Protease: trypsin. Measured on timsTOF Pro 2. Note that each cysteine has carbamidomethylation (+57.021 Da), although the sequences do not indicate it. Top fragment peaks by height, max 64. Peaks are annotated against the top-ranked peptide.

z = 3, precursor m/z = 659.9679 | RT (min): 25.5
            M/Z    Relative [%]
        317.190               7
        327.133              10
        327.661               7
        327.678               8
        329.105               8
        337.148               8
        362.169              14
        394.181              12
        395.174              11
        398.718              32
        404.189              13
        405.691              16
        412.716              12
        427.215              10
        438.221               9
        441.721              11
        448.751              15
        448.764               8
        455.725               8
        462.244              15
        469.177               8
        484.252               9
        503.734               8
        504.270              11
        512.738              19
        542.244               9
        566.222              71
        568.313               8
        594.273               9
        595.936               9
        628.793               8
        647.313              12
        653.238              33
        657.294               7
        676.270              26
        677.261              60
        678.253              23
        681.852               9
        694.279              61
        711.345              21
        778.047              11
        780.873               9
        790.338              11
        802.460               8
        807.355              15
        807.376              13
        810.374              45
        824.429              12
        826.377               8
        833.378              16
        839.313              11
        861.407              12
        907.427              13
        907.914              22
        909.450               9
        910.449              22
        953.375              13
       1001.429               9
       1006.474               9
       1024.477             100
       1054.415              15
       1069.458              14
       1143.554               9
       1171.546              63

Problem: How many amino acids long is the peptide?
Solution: Peptide length = 16 residues.

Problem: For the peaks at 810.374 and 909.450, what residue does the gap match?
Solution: A residue mass of 99.068, that of valine (V), matches the observed gap of 99.076.

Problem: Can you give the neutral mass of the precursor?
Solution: Neutral mass = 3 × (m/z − 1.00728) = 1976.882 Da.

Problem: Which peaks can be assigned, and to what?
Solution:
ion	m/z
y3 +CSK	394.181
y5 +GD	566.222
y6 +Q	694.279
y7 +L	807.376
y7++	404.189
y9 +DF	1069.458
y14++	826.377
y15++ +Y	907.914
b2 +YY	327.133
b6	810.374
b6++	405.691
b7 +V	909.450
b8 +D	1024.477
b8++	512.738
b9 +F	1171.546
y6-H2O	676.270
y6-NH3	677.261
y7-NH3	790.338
y7-H2O++	395.174
b8-H2O	1006.474
b8-H2O++	503.734
int. VDF	362.169
int. PTEV	427.215
int. RPTE	484.252
int. PTEVD	542.244

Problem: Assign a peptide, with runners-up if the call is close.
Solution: YYRPTEVDFLQGDCSK (confidence 99%)

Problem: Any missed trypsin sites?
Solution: None were missed.